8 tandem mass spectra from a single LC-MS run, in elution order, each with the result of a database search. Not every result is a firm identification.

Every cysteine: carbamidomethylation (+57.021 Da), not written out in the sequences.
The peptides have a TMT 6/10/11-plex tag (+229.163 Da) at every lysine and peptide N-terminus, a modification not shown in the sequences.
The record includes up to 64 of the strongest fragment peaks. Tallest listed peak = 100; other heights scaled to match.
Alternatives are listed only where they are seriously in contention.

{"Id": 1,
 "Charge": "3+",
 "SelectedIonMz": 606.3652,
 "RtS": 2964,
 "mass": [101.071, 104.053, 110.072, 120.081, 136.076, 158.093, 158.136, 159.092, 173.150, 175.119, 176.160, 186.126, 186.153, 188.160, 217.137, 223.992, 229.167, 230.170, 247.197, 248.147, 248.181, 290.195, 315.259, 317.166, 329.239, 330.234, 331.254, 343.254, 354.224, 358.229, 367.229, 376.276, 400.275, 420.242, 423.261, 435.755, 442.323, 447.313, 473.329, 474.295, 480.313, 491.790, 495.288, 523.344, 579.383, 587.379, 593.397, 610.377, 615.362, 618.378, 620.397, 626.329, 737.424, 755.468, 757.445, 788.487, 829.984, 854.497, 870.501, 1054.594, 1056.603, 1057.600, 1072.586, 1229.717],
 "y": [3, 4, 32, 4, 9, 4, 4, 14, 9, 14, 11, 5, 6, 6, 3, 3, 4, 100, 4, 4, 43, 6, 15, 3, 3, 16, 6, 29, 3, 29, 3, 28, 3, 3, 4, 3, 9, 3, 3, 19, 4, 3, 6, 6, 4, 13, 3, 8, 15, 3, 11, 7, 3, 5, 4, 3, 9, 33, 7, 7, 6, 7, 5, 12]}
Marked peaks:
175.119 → y1+ +R
1229.717 → y10+
615.362 → y10++
737.424 → y12++ +MI
343.254 → b1+ +L
474.295 → b2+ +M
587.379 → b3+ +I
755.468 → b5+ +PA
158.093 → y1-NH3+
315.259 → a1+
104.053 → immonium M
230.170 → intact tag
Peptide candidates:
1) LMIPAVTKANSGR selected as M+1 0.50

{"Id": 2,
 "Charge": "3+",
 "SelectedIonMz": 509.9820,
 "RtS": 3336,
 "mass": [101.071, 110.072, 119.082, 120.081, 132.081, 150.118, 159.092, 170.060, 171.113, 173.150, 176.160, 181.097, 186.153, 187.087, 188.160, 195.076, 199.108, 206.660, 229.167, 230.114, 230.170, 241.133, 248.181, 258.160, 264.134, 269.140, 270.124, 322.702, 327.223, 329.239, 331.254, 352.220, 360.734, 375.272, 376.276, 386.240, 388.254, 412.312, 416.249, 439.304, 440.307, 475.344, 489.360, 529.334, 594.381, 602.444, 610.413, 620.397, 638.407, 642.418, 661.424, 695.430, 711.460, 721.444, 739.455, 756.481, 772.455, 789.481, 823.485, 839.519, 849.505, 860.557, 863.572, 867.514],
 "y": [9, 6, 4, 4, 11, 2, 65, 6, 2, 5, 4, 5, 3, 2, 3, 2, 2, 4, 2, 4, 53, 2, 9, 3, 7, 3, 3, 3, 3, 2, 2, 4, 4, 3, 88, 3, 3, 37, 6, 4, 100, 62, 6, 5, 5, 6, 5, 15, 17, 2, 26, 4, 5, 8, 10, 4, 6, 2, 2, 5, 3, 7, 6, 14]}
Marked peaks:
376.276 → y1+ +K
475.344 → y2+ +V
661.424 → y3+ +W
789.481 → y4+ +Q
327.223 → b1+ +P
440.307 → b2+ +I
638.407 → b4+ +PT
739.455 → b5+ +T
867.514 → b6+ +Q
322.702 → y3-NH3++
772.455 → y4-NH3+
620.397 → b4-H2O+
721.444 → b5-H2O+
849.505 → b6-H2O+
412.312 → a2+
610.413 → a4+
711.460 → a5+
839.519 → a6+
171.113 → internal-PT-CO
181.097 → internal-PT-H2O
199.108 → internal-PT
230.114 → internal-TQ
101.071 → immonium Q
159.092 → immonium W
230.170 → intact tag
Peptide candidates:
1) PIPTTQWVK 0.99

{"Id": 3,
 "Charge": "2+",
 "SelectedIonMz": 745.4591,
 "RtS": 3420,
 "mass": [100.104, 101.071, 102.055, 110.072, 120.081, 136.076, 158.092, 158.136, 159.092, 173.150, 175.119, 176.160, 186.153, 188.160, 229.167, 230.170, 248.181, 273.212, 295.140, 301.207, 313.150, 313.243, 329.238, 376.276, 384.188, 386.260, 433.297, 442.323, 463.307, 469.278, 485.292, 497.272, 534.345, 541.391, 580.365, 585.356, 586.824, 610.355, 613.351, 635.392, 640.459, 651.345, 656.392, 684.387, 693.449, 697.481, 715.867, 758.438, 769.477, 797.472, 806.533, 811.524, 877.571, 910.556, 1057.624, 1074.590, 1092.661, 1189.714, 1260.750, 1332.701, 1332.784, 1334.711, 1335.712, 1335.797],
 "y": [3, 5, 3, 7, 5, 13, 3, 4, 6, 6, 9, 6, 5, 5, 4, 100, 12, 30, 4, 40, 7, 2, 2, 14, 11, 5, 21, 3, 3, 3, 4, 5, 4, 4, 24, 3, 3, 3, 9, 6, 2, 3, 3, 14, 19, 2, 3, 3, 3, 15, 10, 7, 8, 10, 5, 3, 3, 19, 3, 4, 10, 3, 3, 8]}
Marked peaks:
376.276 → y1+ +K
433.297 → y2+ +G
580.365 → y3+ +F
693.449 → y4+ +L
806.533 → y5+ +L
877.571 → y6+ +A
1092.661 → y8+ +SQ
1189.714 → y9+ +P
301.207 → b1+ +A
485.292 → b3+ +PS
613.351 → b4+ +Q
684.387 → b5+ +A
797.472 → b6+ +L
910.556 → b7+ +L
1057.624 → b8+ +F
273.212 → a1+
585.356 → a4+
656.392 → a5+
769.477 → a6+
295.140 → internal-PSQ-H2O
313.150 → internal-PSQ
384.188 → internal-PSQA
497.272 → internal-PSQAL
610.355 → internal-PSQALL
101.071 → immonium Q
120.081 → immonium F
230.170 → intact tag
Peptide candidates:
1) APSQALLFGK 0.99

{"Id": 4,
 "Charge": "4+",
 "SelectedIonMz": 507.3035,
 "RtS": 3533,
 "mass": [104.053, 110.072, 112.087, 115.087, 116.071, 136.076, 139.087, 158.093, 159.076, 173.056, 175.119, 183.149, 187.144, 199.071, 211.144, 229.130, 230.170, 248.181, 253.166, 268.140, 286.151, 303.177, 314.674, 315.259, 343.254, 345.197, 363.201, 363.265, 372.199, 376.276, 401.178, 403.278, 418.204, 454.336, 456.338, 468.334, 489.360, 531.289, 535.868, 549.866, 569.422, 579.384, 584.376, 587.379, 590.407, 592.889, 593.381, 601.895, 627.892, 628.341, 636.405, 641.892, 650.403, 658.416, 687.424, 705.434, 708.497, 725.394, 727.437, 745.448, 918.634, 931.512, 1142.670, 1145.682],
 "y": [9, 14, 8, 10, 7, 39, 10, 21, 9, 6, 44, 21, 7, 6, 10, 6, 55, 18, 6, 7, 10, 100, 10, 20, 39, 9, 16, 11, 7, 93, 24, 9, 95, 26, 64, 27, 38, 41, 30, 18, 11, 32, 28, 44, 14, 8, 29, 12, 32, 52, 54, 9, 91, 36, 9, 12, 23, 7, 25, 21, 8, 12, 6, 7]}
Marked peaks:
175.119 → y1+ +R
303.177 → y3+ +GA
418.204 → y4+ +N(deam)
531.289 → y5+ +L
628.341 → y6+ +P
314.674 → y6++
725.394 → y7+ +P
363.201 → y7++
343.254 → b1+ +I
456.338 → b2+ +L
569.422 → b3+ +I
363.265 → b4++ +R
468.334 → b6++ +PL
549.866 → b7++ +Y
593.381 → b8++ +S
650.403 → b9++ +N
158.093 → y1-NH3+
229.130 → y2-NH3+
286.151 → y3-NH3+
401.178 → y4-NH3+
708.497 → b4-NH3+
403.278 → b5-NH3++
918.634 → b6-NH3+
584.376 → b8-H2O++
641.892 → b9-NH3++
315.259 → a1+
173.056 → internal-N(deam)G
183.149 → internal-PL-CO
211.144 → internal-PL
112.087 → immonium R-NH3
136.076 → immonium Y
230.170 → intact tag
Peptide candidates:
1) ILIRPLYSNPPLN(deam)GAR selected as M+2 0.90

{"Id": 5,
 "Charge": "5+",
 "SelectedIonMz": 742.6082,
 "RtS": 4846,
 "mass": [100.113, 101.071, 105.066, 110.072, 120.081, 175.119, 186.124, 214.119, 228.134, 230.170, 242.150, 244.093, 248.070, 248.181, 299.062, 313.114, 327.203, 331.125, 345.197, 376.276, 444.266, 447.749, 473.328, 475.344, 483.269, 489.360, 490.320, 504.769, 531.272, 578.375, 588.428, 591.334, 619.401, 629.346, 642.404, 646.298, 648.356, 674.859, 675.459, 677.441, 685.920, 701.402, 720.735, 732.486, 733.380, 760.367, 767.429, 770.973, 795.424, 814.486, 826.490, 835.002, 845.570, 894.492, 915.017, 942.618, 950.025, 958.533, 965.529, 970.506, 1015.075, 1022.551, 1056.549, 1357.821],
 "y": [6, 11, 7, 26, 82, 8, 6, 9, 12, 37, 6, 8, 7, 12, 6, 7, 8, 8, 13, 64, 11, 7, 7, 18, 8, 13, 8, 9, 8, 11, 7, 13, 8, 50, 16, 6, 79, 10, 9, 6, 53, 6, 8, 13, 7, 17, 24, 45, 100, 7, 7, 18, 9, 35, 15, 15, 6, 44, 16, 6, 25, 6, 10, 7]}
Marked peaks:
376.276 → y1+ +K
475.344 → y2+ +V
588.428 → y3+ +L
675.459 → y4+ +S
845.570 → y6+ +GI
942.618 → y7+ +P
578.375 → y9++ +GR
642.404 → y10++ +Q
685.920 → y11++ +S
770.973 → y13++ +GL
835.002 → y14++ +Q
915.017 → y15++ +C
958.533 → y16++ +S
1015.075 → y17++ +I
345.197 → b1+ +D
444.266 → b2+ +V
591.334 → b3+ +F
648.356 → b4+ +G
795.424 → b5+ +F
894.492 → b6+ +V
965.529 → b7+ +A
1022.551 → b8+ +G
826.490 → y14-NH3++
950.025 → y16-NH3++
767.429 → a5+
186.124 → internal-NV-CO
214.119 → internal-NV
228.134 → internal-LN
242.150 → internal-QL
244.093 → internal-DQ
248.070 → internal-SC
313.114 → internal-SDQ-H2O
327.203 → internal-LNV
331.125 → internal-SDQ
101.071 → immonium Q
120.081 → immonium F
230.170 → intact tag
Peptide candidates:
1) DVFGFVAGSDQLNVISCQGLSQGRPGISLVK selected as M+2 0.95

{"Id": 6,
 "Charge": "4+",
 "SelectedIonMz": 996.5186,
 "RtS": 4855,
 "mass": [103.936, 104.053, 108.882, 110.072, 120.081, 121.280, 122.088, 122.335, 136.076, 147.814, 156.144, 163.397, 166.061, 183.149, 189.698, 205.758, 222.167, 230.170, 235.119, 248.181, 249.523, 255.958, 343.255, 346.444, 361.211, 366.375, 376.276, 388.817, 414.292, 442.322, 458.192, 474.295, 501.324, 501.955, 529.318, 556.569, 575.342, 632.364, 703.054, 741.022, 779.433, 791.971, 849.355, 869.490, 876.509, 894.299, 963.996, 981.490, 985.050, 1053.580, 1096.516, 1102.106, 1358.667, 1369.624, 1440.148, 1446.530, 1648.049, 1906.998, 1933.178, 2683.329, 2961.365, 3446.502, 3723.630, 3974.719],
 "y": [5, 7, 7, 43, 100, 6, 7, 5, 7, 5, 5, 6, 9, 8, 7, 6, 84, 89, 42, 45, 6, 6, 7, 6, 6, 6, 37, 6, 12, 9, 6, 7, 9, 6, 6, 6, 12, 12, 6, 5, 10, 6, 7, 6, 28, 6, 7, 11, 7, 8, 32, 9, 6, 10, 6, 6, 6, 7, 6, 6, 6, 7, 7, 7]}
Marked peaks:
376.276 → y1+ +K
876.509 → y15++
414.292 → b2+ +AL
501.324 → b3+ +S
632.364 → b4+ +M
779.433 → b5+ +F
981.490 → b7+ +SD
1096.516 → b8+ +D
1369.624 → b11-H2O+
104.053 → immonium M
110.072 → immonium H
120.081 → immonium F
230.170 → intact tag
Peptide candidates:
1) ALSMFSDDFGSFMLPHSEPLAFPARPGGQGNIK selected as M+3 0.90

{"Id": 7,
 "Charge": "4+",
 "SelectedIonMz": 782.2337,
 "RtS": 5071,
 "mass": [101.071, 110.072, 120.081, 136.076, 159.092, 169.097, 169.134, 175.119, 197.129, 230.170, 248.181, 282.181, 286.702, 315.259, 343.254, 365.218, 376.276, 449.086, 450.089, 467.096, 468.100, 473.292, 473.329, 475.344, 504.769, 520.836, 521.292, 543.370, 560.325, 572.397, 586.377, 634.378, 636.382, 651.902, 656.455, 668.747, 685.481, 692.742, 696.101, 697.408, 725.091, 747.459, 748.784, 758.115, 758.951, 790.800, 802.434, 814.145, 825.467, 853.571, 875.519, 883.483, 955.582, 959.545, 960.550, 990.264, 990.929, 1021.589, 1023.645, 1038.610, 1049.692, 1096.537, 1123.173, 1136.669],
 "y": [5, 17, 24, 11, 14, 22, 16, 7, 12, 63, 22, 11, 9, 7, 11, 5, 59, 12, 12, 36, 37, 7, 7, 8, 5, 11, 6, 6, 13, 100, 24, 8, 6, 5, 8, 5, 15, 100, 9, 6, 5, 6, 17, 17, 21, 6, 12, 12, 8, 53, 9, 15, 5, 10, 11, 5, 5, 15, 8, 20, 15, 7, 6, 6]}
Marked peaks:
376.276 → y1+ +K
475.344 → y2+ +V
572.397 → y3+ +P
286.702 → y3++
685.481 → y4+ +L
853.571 → y6+ +PA
1049.692 → y8+ +PV
343.254 → b1+ +L
543.370 → b3+ +LS
656.455 → b4+ +L
520.836 → b7++ +LRD
651.902 → b9++ +VY
758.951 → b11++ +VD
1038.610 → b14++ +SKD
692.742 → b14+++
725.091 → b15+++ +P
1136.669 → b16++ +V
758.115 → b16+++
814.145 → b18+++ +PA
1023.645 → b7-NH3+
315.259 → a1+
169.097 → internal-PA
169.134 → internal-PV-CO
197.129 → internal-PV
282.181 → internal-PAL
365.218 → internal-PVPA
473.292 → internal-KD
560.325 → internal-DSK
136.076 → immonium Y
230.170 → intact tag
Peptide candidates:
1) LLSLLRDVYVDSKDPVPALPVK selected as M+1 0.99

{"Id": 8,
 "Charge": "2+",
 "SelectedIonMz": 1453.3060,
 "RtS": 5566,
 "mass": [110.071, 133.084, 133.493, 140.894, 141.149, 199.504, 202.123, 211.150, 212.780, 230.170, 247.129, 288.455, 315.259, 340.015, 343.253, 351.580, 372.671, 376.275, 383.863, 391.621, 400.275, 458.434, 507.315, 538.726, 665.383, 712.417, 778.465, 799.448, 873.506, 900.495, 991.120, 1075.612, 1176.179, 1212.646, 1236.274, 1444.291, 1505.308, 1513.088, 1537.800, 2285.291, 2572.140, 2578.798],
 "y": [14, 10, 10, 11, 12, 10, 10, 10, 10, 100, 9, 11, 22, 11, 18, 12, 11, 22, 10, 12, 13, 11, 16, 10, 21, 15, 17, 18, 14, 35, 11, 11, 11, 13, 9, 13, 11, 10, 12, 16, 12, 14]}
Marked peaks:
376.275 → y1+ +K
507.315 → y2+ +M
665.383 → y4+ +SA
778.465 → y5+ +I
343.253 → b1+ +L
400.275 → b2+ +G
712.417 → b5+ +PSQ
799.448 → b6+ +S
900.495 → b7+ +T
315.259 → a1+
1444.291 → precursor-NH3++
230.170 → intact tag
Peptide candidates:
1) LGPSQSTPTGESVISITELISAMK selected as M+1 0.90

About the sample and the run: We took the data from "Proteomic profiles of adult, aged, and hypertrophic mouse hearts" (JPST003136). The sample material stems from Mus musculus. Left ventricles homogenized and sonicated, trypsin digested, TMT 10-plex labelled, high-pH reversed-phase fractionated; nanoLC on Easy-nLC, 120 min gradient, Q-Exactive HF DDA top 15. Recorded for this sample: strain: C57BL/6J; material: heart left ventricle. The sample was digested using trypsin. The experiment used HCD for fragmentation.